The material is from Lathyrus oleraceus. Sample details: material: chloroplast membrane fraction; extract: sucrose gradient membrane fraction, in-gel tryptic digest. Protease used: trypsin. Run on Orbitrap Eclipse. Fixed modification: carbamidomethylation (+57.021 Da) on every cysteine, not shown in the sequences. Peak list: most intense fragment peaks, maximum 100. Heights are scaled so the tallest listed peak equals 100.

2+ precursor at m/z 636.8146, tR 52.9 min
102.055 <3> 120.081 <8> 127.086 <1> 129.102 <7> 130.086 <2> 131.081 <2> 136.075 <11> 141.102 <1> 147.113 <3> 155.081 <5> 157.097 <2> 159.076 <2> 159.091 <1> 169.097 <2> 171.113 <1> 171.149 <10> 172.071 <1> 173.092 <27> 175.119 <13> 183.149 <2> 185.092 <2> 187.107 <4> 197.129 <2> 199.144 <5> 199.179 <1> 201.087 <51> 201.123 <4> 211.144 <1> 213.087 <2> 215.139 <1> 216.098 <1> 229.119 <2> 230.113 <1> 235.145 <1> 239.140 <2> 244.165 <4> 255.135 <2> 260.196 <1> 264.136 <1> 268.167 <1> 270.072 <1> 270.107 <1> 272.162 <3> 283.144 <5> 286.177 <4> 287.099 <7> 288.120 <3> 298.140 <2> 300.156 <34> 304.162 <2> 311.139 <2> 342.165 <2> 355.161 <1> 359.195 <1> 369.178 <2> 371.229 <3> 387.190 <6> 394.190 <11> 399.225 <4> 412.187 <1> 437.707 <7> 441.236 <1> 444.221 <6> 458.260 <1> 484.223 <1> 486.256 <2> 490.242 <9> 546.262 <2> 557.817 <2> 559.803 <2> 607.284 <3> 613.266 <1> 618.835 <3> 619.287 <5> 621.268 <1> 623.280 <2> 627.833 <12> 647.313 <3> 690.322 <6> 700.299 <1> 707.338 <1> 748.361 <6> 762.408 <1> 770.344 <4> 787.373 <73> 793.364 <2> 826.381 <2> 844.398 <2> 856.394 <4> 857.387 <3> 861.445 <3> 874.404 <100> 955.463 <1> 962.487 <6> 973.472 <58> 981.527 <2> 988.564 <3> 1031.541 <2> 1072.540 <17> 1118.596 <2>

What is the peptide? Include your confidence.
AEVVSPAEWER
Conf.: 0.99

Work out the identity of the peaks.
175.119 y1 +R
304.162 y2 +E
490.242 y3 +W
619.287 y4 +E
690.322 y5 +A
787.373 y6 +P
394.190 y6^2
874.404 y7 +S
437.707 y7^2
973.472 y8 +V
1072.540 y9 +V
201.087 b2 +AE
300.156 b3 +V
399.225 b4 +V
486.256 b5 +S
770.344 y6-NH3
856.394 y7-H2O
857.387 y7-NH3
955.463 y8-H2O
173.092 a2
272.162 a3
371.229 a4
458.260 a5
141.102 internal PA-CO
157.097 internal SP-CO
169.097 internal PA
171.149 internal VV-CO
185.092 internal SP
187.107 internal VS
199.144 internal VV
201.123 internal EV-CO
229.119 internal EV
268.167 internal VVS-H2O
286.177 internal VVS
298.140 internal PAE
484.223 internal PAEW
613.266 internal PAEWE
102.055 Imm-E
159.091 Imm-W

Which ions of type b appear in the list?
b2, b3, b4 and b5.

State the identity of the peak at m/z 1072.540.
The annotation at m/z 1072.540 is y9, which stands for the last 9 residues (VVSPAEWER), charge 1+.